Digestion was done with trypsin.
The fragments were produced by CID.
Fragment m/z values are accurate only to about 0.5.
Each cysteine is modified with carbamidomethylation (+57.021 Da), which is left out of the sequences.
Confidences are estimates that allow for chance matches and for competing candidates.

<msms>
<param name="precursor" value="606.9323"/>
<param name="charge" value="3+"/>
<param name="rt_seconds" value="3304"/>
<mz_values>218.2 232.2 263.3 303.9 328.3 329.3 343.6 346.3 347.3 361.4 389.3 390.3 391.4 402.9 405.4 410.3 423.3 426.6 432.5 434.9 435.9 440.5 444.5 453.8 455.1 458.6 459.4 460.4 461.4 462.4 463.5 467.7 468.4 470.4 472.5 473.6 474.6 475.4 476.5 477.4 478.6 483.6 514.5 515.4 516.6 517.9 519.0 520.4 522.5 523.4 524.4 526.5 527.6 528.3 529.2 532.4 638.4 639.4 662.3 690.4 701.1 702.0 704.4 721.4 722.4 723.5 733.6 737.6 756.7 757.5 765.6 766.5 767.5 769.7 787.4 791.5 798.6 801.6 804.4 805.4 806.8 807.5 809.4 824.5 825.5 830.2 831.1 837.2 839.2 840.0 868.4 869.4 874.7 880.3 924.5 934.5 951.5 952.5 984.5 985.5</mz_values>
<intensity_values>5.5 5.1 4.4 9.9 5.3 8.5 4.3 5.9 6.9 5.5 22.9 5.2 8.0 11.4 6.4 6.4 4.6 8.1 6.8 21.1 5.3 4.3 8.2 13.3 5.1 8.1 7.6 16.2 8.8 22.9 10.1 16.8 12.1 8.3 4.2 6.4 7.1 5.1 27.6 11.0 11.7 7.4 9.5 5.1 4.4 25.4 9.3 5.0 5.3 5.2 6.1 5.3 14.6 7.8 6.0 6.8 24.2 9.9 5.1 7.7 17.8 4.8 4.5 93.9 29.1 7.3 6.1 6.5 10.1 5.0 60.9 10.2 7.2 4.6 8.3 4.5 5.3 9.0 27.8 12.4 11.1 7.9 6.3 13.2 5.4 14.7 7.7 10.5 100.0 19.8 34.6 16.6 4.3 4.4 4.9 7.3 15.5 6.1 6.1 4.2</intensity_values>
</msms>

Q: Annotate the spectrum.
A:
- y2, 218.2
- y5++, 303.9
- y3-NH3, 329.3
- y3, 346.3
- b7++, 402.9
- y7++, 434.9
- b8++, 476.5
- b6, 690.4
- y11++, 701.1
- y6, 721.4
- y6 isotope, 722.4
- y12++, 765.6
- b13++, 801.6
- b7, 804.4
- b7 isotope, 805.4
- b14++, 837.2
- y13++, 839.2
- y7, 868.4
- y7 isotope, 869.4
- b8, 951.5
- b8 isotope, 952.5

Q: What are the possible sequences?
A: {"AAM(ox)ERDNFM(ox)DPYQAK": "99%"}

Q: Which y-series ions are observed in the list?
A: y2, y3, y5, y6, y7, y11, y12 and y13.

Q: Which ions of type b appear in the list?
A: b6, b7, b8, b13 and b14.

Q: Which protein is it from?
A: ATP-dependent Clp protease proteolytic subunit (clpP, Q6MH11, Bdellovibrio bacteriovorus), residues 181 to 195.

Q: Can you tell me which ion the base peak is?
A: At m/z 839.2: y13++, corresponding to the last 13 residues (MERDNFMDPYQAK), charge 2+.